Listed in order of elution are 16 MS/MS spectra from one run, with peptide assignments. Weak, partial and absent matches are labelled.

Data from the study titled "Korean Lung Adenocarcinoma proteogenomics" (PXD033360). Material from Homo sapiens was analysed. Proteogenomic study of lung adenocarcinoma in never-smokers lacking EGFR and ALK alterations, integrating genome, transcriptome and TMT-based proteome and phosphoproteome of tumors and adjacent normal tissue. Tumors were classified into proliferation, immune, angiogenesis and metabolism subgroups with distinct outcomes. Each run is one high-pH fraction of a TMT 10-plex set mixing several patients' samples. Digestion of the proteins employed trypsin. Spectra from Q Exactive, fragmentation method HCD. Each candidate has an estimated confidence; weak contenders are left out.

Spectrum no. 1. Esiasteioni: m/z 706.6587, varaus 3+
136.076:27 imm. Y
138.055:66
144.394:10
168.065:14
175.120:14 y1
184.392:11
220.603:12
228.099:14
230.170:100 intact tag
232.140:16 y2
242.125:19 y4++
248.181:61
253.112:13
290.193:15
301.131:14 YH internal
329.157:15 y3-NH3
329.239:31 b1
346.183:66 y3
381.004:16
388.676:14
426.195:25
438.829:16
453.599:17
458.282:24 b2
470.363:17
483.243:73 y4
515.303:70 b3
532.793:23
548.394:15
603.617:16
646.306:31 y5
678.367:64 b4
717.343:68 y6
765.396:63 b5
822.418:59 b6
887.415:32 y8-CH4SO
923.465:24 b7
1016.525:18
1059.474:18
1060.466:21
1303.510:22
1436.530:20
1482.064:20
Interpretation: [TMT6plex]-VEGYSGTAGDSM[Oxidation]AYHNGR as its M+1 isotope
Match confidence: 99%

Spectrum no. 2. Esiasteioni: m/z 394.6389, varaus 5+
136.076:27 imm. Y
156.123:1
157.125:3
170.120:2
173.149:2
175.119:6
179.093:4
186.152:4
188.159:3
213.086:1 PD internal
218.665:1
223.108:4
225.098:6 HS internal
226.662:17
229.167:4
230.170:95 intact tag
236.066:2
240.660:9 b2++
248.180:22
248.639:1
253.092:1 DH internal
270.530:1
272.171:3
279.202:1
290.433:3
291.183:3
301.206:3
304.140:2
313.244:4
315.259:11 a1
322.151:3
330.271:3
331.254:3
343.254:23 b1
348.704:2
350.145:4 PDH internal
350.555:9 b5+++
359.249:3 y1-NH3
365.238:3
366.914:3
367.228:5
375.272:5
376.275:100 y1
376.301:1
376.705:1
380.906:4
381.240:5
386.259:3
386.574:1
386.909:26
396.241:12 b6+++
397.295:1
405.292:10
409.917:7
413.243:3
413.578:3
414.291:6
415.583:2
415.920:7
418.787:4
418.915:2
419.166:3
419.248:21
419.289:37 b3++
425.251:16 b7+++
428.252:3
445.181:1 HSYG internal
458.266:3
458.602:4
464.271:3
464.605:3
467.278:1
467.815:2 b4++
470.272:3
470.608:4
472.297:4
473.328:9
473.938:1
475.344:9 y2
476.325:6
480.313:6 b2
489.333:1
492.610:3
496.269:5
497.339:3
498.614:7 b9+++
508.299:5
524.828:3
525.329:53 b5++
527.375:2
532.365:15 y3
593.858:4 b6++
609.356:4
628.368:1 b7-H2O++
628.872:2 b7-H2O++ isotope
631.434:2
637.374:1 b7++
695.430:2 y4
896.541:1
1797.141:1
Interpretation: [TMT6plex]-IHK[TMT6plex]PDHSYGVK[TMT6plex] as its M+1 isotope
Match confidence: 99%

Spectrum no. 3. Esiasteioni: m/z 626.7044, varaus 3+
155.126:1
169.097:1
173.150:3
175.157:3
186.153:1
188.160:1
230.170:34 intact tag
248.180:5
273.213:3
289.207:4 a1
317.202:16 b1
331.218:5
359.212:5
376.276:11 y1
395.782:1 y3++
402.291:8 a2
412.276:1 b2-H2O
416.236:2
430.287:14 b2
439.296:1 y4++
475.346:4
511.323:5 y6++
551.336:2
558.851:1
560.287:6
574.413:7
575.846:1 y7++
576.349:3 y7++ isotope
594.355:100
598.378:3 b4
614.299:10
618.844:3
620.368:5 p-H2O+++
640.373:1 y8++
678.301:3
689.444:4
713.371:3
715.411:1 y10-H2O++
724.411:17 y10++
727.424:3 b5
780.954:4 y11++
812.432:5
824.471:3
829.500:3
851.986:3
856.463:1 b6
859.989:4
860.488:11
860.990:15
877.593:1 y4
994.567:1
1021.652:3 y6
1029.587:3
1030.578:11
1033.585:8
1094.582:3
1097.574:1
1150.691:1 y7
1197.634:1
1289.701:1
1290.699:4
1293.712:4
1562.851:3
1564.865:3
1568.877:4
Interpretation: [TMT6plex]-SLPAEEGSSGK[TMT6plex]K[TMT6plex] as its M+1 isotope
Match confidence: 99%

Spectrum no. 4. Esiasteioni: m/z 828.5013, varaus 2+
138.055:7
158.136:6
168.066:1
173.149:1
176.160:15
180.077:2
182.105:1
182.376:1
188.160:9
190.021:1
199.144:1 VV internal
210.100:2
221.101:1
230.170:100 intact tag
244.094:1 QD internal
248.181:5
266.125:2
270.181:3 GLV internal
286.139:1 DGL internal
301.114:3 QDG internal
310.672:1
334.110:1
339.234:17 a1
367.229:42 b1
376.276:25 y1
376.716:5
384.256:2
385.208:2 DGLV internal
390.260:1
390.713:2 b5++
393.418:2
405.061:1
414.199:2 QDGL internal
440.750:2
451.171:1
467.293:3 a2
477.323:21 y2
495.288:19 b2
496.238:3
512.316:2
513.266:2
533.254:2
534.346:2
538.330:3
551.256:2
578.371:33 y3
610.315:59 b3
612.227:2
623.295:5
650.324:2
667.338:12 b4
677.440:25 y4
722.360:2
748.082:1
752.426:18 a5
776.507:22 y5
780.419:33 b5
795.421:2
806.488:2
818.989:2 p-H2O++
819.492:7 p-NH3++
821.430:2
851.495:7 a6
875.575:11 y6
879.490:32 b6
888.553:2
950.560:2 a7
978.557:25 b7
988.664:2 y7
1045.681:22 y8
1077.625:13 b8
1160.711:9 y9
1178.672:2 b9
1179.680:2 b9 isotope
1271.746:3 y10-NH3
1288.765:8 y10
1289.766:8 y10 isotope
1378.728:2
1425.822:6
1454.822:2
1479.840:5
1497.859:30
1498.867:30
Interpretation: [TMT6plex]-HQDGLVVVTTK[TMT6plex] as its M+1 isotope
Match confidence: 99%

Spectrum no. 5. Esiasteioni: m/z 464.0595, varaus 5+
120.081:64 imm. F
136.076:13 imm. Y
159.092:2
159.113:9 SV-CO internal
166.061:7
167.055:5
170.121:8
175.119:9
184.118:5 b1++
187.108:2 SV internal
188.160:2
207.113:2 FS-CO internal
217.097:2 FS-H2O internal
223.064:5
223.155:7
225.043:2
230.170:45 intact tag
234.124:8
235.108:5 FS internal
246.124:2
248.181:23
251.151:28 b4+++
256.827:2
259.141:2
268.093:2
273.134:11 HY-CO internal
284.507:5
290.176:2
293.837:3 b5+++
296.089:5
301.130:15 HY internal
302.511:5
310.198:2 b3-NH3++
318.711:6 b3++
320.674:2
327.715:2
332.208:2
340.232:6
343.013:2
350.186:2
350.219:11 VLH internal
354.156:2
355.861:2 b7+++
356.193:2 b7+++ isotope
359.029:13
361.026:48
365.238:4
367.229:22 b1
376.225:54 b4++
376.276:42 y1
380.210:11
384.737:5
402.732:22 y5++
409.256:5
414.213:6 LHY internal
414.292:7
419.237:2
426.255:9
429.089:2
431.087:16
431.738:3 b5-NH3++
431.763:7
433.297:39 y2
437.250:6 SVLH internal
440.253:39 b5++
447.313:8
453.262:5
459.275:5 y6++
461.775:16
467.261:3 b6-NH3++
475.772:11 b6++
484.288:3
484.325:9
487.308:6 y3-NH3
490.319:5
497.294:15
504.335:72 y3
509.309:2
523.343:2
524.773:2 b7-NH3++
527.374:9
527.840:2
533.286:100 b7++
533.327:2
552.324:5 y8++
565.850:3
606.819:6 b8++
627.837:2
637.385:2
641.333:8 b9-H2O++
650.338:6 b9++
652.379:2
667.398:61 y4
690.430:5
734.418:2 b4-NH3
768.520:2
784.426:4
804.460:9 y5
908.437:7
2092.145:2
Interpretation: [TMT6plex]-HLRDQADFSVLHYAGK[TMT6plex] as its M+1 isotope
Match confidence: 99%

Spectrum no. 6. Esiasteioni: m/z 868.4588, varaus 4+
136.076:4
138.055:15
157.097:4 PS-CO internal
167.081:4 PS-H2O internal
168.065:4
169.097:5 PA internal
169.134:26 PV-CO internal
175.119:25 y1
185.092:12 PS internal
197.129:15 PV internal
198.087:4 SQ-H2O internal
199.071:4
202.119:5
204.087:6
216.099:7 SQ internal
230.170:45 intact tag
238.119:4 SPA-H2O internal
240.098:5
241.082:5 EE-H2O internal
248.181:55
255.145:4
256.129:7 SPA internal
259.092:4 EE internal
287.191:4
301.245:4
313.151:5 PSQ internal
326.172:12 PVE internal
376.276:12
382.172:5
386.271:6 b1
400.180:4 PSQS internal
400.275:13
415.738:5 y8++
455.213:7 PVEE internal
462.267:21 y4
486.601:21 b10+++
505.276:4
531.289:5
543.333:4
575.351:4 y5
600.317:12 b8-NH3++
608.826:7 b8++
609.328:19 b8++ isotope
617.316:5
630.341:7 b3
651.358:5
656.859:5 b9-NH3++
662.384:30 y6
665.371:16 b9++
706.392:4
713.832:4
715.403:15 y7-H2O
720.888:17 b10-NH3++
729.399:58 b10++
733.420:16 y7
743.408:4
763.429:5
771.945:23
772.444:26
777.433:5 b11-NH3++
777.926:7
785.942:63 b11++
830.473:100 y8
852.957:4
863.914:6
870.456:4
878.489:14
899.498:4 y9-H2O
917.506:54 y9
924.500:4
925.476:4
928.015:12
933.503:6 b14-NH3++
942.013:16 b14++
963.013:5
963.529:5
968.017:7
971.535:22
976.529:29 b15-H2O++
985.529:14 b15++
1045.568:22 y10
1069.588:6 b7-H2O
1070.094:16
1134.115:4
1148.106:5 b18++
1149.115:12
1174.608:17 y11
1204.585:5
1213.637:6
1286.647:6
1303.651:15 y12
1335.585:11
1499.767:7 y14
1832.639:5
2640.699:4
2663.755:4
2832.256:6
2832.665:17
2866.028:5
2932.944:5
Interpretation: [TMT6plex]-REDRVTTEIQLPSQSPVEEQSPASLSSLR as its M+2 isotope
Match confidence: 99%

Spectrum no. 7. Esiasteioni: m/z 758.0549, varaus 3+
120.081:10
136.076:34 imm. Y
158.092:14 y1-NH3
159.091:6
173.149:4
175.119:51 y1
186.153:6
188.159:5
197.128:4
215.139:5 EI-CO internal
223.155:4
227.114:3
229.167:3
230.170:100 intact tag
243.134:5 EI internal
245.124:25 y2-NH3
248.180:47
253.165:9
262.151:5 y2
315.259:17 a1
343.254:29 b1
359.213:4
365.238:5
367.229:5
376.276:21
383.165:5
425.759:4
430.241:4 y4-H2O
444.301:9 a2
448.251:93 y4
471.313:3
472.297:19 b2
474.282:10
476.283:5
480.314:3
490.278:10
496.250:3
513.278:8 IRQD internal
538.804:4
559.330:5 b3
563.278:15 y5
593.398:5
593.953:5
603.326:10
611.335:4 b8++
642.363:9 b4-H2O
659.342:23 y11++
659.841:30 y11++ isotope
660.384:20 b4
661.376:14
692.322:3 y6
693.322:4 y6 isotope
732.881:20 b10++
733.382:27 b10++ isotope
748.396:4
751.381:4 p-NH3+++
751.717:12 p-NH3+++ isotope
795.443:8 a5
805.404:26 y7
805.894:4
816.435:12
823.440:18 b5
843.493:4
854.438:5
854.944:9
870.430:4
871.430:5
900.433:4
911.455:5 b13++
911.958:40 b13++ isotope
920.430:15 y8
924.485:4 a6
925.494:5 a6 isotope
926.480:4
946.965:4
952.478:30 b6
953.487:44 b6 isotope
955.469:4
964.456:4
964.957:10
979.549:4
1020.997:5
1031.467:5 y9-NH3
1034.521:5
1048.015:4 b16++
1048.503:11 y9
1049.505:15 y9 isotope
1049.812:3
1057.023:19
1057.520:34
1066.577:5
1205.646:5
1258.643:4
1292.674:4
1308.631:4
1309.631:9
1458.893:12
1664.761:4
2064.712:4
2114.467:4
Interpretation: [TMT6plex]-LESTYEIRQDIEDSVSR as its M+3 isotope
Match confidence: 90%
Not ruled out: [TMT6plex]-LESTYEIRQ[Deamidated]DIEDSVSR as its M+2 isotope (prob. 10%)
A deamidated peptide is hard to tell from a heavier isotope of the unmodified one.

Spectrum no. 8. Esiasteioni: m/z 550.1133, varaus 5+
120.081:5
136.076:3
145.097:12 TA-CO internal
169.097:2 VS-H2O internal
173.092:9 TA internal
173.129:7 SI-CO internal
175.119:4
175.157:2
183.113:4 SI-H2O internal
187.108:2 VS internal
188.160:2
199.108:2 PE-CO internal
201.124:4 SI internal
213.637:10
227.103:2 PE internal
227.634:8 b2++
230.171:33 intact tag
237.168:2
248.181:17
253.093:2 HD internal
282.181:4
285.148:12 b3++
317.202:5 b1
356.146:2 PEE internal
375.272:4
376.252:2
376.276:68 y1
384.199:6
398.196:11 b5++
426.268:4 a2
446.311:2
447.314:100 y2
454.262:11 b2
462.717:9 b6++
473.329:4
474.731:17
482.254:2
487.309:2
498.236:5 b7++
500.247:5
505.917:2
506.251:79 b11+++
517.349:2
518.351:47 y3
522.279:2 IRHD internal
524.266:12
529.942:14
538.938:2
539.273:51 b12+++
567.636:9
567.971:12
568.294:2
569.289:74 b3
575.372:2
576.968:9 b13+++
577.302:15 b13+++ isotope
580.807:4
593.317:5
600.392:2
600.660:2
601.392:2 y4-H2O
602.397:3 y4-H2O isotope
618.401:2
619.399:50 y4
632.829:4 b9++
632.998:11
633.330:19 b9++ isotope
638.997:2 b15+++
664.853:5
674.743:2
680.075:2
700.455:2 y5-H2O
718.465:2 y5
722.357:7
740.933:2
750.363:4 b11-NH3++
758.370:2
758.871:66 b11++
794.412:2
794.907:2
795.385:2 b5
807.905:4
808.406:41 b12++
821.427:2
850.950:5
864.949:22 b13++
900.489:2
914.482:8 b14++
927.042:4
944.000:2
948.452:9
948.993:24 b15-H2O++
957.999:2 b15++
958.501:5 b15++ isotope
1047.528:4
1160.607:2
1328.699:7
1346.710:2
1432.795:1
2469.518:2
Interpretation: [TMT6plex]-SHDPEEAIRHDVIVSIVTAAK[TMT6plex] as its M+1 isotope
Match confidence: 99%

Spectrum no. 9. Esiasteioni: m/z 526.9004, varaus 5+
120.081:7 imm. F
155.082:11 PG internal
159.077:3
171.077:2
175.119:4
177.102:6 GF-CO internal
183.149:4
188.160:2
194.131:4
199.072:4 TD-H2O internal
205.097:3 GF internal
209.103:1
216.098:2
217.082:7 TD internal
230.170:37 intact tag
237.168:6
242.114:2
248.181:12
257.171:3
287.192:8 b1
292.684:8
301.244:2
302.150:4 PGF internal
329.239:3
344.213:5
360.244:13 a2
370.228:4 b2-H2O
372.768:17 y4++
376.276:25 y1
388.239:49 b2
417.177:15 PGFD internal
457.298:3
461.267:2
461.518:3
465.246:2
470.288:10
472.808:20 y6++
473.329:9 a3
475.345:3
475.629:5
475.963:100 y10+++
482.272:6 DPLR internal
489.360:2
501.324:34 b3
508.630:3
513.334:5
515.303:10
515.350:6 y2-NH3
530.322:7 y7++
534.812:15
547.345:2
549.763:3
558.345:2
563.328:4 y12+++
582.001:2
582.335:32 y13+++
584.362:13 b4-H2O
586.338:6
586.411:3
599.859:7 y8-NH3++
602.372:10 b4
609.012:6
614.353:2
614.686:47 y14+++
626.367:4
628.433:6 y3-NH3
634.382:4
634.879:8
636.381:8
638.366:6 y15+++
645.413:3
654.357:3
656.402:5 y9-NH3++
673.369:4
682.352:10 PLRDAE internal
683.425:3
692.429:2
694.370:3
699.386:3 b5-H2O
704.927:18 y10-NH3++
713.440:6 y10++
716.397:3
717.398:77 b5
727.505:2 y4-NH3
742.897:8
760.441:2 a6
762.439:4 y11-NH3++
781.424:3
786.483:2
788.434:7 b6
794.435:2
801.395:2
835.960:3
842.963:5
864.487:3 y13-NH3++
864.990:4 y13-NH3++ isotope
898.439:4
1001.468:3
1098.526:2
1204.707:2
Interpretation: [TMT6plex]-GTITDAPGFDPLRDAEVLRK[TMT6plex] as its M+1 isotope
Match confidence: 99%

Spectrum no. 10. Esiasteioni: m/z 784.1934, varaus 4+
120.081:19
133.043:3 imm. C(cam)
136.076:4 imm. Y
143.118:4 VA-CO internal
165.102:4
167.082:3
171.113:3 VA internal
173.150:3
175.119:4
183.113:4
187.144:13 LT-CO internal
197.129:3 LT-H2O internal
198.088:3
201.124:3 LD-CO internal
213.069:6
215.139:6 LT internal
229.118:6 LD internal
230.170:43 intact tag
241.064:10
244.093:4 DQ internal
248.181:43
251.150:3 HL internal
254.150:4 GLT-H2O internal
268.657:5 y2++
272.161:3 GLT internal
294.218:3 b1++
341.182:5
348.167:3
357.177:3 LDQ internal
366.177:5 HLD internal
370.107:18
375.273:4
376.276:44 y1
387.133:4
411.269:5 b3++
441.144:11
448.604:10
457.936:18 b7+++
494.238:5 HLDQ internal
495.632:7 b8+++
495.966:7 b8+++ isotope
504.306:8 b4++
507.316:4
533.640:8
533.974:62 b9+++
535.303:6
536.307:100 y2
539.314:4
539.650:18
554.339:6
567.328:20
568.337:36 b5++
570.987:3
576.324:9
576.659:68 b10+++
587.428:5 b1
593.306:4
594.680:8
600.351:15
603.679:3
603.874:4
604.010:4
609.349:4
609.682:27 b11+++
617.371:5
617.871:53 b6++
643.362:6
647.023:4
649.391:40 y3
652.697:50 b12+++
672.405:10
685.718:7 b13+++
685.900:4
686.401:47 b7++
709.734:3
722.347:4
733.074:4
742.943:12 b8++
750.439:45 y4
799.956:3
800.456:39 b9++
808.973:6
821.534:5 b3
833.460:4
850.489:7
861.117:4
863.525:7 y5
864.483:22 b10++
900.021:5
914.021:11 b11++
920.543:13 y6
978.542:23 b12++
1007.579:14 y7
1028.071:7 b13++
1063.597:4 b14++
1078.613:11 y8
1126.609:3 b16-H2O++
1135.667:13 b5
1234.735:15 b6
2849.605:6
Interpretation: [TMT6plex]-K[TMT6plex]AYWQVHLDQVEVASGLTLC[Carbamidomethyl]K[TMT6plex] as its M+1 isotope
Match confidence: 99%

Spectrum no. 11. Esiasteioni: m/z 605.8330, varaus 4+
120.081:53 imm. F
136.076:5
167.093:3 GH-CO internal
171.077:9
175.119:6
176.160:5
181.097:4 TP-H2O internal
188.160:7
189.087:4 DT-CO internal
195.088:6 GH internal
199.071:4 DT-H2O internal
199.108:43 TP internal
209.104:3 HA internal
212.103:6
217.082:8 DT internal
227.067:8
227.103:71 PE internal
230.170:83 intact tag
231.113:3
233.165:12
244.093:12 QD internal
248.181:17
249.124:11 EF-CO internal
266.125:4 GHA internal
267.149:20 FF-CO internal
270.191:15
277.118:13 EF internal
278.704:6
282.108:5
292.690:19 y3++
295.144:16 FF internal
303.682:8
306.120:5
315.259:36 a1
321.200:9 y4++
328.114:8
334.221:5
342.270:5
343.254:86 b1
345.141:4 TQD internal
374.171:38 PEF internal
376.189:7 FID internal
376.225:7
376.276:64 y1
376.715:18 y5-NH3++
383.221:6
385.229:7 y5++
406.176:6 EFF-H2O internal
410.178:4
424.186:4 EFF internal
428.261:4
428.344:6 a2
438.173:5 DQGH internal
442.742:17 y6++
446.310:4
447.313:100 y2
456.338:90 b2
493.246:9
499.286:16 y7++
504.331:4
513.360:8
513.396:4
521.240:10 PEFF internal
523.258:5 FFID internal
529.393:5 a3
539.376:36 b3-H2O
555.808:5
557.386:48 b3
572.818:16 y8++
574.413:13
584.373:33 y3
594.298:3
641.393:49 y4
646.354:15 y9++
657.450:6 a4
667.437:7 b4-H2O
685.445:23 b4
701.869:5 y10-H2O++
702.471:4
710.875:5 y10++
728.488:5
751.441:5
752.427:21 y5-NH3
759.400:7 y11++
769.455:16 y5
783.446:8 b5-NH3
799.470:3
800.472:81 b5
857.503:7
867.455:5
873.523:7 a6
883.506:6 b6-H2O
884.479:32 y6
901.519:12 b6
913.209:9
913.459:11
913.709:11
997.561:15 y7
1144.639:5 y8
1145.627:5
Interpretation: [TMT6plex]-ILTQDTPEFFIDQGHAK[TMT6plex] as its M+2 isotope
Match confidence: 99%

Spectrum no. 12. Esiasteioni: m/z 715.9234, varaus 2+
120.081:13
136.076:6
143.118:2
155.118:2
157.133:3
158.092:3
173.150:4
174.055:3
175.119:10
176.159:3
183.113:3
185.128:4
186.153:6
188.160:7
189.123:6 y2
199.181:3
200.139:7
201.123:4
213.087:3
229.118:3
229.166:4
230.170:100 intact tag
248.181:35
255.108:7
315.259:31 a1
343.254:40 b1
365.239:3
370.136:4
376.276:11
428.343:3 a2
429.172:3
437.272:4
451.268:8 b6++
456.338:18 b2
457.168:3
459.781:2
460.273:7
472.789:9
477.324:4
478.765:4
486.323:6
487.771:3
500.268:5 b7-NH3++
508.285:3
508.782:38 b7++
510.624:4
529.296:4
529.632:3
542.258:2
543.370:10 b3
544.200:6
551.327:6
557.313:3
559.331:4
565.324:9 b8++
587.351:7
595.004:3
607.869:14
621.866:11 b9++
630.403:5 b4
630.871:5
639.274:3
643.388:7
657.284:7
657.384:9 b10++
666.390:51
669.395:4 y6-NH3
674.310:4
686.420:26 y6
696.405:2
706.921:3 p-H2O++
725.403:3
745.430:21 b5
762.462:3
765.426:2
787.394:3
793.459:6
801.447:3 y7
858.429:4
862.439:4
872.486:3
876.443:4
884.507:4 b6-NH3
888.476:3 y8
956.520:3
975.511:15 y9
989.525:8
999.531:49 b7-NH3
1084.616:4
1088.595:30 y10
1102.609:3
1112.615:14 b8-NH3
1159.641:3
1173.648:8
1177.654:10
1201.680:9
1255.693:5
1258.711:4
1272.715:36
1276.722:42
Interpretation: [TMT6plex]-IISSDRDLLAV
Match confidence: 99%

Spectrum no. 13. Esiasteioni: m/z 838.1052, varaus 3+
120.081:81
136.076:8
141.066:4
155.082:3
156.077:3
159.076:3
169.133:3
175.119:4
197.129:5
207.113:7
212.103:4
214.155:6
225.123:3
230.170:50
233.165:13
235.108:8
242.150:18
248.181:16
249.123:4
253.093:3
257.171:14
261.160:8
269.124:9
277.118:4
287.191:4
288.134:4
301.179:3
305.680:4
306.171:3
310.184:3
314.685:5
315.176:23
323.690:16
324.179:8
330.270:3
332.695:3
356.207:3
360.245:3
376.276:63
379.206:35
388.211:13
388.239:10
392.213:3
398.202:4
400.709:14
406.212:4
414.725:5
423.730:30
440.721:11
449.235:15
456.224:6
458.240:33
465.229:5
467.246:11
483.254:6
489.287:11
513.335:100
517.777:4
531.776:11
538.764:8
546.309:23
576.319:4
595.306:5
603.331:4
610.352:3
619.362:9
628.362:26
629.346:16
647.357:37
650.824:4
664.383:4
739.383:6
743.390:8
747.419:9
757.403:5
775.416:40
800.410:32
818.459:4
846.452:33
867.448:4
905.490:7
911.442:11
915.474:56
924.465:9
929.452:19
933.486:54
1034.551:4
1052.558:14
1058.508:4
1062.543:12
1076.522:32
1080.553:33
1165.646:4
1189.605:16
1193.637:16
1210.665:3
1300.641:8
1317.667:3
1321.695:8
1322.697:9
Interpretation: not identified

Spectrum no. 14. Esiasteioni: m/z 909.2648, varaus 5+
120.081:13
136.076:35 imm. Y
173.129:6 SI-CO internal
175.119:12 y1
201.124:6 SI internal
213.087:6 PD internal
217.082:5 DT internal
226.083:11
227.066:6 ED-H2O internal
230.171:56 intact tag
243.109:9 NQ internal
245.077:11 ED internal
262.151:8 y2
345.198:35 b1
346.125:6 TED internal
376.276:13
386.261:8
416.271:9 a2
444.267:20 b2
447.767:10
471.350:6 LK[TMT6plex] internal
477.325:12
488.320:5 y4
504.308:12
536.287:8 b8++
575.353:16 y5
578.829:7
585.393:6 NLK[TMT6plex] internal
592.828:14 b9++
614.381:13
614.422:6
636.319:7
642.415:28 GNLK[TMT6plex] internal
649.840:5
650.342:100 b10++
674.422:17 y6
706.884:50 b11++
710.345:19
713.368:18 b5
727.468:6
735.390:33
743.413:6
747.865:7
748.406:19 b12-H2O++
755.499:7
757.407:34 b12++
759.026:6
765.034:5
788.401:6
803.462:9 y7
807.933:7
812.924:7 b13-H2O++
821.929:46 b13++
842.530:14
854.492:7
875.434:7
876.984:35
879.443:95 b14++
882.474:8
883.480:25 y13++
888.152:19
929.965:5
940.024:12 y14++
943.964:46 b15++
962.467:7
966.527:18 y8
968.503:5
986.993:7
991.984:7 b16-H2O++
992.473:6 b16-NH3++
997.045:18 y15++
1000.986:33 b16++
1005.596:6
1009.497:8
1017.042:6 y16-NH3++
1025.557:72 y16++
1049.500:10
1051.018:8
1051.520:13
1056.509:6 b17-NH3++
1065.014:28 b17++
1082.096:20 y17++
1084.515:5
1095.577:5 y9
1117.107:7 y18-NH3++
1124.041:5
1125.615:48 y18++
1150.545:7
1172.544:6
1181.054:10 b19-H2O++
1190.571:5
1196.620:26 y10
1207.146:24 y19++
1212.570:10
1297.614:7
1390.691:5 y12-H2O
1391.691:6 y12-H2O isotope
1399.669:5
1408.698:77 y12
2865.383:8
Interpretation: [TMT6plex]-DVPGDRTTIDLTEDENQYSIGNLK[TMT6plex]PDTEYEVSLISR as its M+1 isotope
Match confidence: 99%

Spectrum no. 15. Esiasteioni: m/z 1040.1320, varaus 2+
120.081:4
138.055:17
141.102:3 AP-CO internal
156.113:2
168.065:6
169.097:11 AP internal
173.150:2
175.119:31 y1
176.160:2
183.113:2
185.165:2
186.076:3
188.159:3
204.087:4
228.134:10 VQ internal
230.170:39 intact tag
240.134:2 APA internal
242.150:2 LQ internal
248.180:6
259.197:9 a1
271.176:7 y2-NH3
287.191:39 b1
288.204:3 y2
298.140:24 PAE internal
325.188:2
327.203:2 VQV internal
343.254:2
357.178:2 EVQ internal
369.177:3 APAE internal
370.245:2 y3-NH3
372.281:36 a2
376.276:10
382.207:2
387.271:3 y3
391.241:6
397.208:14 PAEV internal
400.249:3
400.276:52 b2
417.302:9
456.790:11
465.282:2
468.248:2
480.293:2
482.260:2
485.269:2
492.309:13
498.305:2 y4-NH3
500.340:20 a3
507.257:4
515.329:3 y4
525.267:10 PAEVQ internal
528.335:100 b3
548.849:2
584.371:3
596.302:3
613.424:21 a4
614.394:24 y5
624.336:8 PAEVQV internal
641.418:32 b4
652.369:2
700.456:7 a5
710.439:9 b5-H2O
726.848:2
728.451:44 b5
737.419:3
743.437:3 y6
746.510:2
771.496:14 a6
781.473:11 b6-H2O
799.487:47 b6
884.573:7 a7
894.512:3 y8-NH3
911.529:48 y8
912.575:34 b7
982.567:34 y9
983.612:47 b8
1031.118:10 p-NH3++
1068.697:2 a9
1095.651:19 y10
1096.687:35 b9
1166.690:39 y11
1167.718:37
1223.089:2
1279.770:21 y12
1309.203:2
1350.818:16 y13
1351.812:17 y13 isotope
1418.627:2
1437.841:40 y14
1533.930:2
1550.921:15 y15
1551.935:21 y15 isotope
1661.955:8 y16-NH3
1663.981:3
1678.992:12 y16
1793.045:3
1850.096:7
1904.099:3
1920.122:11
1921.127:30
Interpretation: [TMT6plex]-GLQLSALALAPAEVQVLR as its M+1 isotope
Match confidence: 99%

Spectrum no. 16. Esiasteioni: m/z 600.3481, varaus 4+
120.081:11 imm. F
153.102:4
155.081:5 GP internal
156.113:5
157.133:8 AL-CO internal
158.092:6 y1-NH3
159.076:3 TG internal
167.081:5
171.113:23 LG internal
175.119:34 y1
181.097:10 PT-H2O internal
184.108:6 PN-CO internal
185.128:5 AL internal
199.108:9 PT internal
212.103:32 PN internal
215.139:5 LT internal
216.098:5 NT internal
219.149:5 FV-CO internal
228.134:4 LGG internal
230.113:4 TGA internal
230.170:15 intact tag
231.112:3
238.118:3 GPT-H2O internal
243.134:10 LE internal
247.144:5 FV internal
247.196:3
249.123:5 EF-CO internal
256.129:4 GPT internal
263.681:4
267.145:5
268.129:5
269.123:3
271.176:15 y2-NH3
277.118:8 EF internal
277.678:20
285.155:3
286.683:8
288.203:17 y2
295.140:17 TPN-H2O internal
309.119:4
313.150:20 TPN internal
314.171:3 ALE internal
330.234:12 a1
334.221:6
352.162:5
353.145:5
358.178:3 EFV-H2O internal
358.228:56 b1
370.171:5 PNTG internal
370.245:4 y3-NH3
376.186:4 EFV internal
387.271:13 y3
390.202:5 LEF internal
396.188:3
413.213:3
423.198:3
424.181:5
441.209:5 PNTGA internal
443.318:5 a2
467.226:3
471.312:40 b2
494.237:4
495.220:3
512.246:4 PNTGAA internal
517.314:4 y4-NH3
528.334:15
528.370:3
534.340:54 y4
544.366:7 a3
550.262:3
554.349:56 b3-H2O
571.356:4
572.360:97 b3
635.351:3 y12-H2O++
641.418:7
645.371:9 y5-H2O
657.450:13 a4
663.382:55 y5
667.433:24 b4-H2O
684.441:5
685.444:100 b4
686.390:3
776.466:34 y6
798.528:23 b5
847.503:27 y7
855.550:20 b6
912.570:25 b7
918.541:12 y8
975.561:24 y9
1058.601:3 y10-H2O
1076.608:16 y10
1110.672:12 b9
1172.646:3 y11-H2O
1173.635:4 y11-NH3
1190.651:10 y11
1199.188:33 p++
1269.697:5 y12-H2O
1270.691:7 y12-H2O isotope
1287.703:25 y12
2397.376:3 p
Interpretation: [TMT6plex]-QLTLLGGPTPNTGAALEFVLR as its M+1 isotope
Match confidence: 99%